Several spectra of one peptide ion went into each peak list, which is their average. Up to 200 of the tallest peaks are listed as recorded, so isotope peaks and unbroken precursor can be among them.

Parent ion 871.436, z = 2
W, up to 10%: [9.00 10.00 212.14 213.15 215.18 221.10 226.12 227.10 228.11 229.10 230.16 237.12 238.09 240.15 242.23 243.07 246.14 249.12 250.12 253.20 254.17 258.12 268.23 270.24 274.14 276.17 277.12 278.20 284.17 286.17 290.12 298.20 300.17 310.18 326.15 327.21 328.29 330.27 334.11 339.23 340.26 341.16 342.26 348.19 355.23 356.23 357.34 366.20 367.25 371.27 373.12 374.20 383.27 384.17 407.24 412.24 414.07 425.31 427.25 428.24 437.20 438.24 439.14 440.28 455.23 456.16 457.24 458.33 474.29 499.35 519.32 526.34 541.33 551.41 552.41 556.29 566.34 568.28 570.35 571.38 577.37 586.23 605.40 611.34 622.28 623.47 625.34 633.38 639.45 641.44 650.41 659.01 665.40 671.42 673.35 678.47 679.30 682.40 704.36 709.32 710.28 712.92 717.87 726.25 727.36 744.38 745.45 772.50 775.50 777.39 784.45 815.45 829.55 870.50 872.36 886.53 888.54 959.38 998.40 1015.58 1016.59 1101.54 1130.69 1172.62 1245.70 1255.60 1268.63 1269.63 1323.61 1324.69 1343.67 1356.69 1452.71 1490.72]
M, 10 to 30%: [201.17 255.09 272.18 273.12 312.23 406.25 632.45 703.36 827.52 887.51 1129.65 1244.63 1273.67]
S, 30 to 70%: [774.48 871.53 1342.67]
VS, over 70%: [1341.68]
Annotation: 246.14 y2 +AR | 406.25 y3 +C(cam) | 519.32 y4 +L | 632.45 y5 +L | 703.36 y6 +A | 774.48 y7 +A | 887.51 y8 +L | 1015.58 y9 +Q | 1129.65 y10 +N | 1244.63 y11 +D | 1341.68 y12 +P | 273.12 b3 +GNT | 229.10 y2-NH3 | 1324.69 y12-NH3 | 1452.71 y13-NH3 | 255.09 b3-H2O | 383.27 b4-H2O | 709.32 b7-H2O | 710.28 b7-NH3 | 407.24 y3 isotope | 633.38 y5 isotope | 704.36 y6 isotope | 775.50 y7 isotope | 888.54 y8 isotope | 1016.59 y9 isotope | 1130.69 y10 isotope | 1245.70 y11 isotope | 1342.67 y12 isotope
Call: GNTQPDNQLAALLC(cam)AR [0.99]
Modifications: carbamidomethylation on C14; Elemental formula: C71H120N24O25S; Monoisotopic mass: 1740.8577 Da; Matched intensity: 39%; Protein: Uncharacterized protein YciW (yciW, P76035); Species: Escherichia coli

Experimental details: The biological material was derived from Escherichia coli. Method used for fragmentation: HCD. The fragment scans are low resolution (about ±0.5 m/z).